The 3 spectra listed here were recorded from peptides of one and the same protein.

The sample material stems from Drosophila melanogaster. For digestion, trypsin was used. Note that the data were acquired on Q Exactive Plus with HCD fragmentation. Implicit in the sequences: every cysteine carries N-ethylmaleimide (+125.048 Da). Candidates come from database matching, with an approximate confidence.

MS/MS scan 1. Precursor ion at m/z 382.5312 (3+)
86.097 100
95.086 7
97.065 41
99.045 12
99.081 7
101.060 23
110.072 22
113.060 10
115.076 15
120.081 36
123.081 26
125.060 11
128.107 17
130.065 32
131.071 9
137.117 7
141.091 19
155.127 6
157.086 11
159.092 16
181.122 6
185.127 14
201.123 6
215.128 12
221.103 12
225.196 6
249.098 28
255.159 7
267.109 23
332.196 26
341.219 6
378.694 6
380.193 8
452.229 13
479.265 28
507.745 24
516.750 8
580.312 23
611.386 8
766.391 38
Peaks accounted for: 86.10 [immonium L/I] | 110.07 [immonium H] | 120.08 [immonium F] | 159.09 [immonium W] | 185.13 [y(1)] | 249.10 [EH-H2O internal] | 267.11 [EH internal] | 332.20 [y(2)] | 380.19 [b(3)] | 452.23 [y(6)++] | 479.27 [y(3)] | 507.75 [y(7)-H2O++] | 516.75 [y(7)++] | 580.31 [y(4)] | 766.39 [y(5)]
Interpretation: LEHWTFFR(+10.01) (0.99)

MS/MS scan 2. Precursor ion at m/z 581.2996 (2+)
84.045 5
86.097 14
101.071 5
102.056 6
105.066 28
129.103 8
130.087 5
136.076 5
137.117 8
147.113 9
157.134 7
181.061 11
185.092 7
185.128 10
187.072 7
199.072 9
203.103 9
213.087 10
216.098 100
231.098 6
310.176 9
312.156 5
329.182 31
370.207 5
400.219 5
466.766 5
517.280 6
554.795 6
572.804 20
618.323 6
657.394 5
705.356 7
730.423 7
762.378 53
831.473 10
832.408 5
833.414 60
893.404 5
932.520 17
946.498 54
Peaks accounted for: 84.05 [immonium Q-NH3] | 86.10 [immonium L/I] | 101.07 [immonium Q] | 185.13 [y(1)] | 199.07 [b(2)-NH3] | 216.10 [b(2)] | 312.16 [b(3)-NH3] | 329.18 [b(3)] | 370.21 [y(3)] | 400.22 [b(4)] | 517.28 [y(4)] | 618.32 [y(5)] | 705.36 [y(6)] | 762.38 [y(7)] | 833.41 [y(8)] | 946.50 [y(9)]
Interpretation: SQLAGSTFGQR(+10.01) (0.99)

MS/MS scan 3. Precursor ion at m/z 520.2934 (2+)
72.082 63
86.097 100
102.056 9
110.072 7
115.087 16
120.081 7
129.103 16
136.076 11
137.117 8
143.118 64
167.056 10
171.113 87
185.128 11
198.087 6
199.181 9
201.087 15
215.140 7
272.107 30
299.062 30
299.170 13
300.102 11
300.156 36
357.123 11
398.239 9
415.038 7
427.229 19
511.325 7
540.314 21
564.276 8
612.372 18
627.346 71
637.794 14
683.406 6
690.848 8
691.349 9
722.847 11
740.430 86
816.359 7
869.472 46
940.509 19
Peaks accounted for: 72.08 [immonium V] | 86.10 [immonium L/I] | 102.06 [immonium E] | 143.12 [a(2)] | 171.11 [b(2)] | 185.13 [y(1)] | 201.09 [AE internal] | 299.17 [y(2)] | 300.16 [b(3)] | 427.23 [y(3)] | 540.31 [y(4)] | 627.35 [y(5)] | 740.43 [y(6)] | 869.47 [y(7)] | 940.51 [y(8)]
Interpretation: VAELSLQNR(+10.01) (0.99)

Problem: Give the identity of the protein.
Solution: LD35592p (Dmel\CG5439, Q9VK31).

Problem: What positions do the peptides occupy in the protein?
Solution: SQLAGSTFGQR (20-30), VAELSLQNR (371-379), LEHWTFFR (435-442).

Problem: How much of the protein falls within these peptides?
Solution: Residue count: 28 covered of 520 total (5%).